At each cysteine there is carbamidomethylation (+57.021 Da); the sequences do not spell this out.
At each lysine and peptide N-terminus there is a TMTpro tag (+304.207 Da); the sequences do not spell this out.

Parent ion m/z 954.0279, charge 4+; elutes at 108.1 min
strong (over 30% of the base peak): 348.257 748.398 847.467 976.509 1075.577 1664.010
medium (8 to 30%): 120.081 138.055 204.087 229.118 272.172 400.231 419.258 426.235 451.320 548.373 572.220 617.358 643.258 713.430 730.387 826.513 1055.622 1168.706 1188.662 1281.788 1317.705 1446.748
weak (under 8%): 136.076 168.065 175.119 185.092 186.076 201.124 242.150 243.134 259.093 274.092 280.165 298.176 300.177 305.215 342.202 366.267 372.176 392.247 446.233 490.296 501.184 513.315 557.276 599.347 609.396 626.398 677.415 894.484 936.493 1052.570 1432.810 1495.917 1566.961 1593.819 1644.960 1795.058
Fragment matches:
175.119,y1 +R
272.172,y2 +P
400.231,y3 +Q
513.315,y4 +L
626.398,y5 +L
713.430,y6 +S
826.513,y7 +L
1055.622,y9 +TQ
1168.706,y10 +L
1281.788,y11 +L
1495.917,y13 +TL
1566.961,y14 +A
1664.010,y15 +P
1795.058,y16 +M
419.258,b1 +N
617.358,b3 +PT
748.398,b4 +M
847.467,b5 +V
976.509,b6 +E
1075.577,b7 +V
1188.662,b8 +L
1317.705,b9 +E
1446.748,b10 +E
1593.819,b11 +F
599.347,b3-H2O
730.387,b4-H2O
185.092,int(PS)
201.124,int(SI)
229.118,int(VE)
242.150,int(IQ)
243.134,int(LE)
259.093,int(EE)
280.165,int(PSI-H2O)
298.176,int(PSI)
342.202,int(EVL)
372.176,int(LEE)
426.235,int(PSIQ)
557.276,int(PSIQM)
609.396,int(PATLLL)
120.081,imm F
305.215,whole tag
Assignment: NPTMVEVLEEFPSIQMPATLLLTQLSLLQPR
Estimated confidence: very strong, 99%
Alternatives: none
Mods: only the fixed ones | Precursor error: +0.9 ppm | Share of listed intensity explained: 74% | Precursor neutral mass: 3812.082 Da

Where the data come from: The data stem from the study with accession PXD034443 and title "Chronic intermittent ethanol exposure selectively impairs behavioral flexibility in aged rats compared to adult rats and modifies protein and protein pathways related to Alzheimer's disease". Taxon: Rattus norvegicus. Experimental condition: material: hippocampus; time: aged (70 weeks old at start); tmt mix: ethanol gavage and water gavage rats; fraction: 23. Digestion enzyme: trypsin. Measured on Q Exactive HF.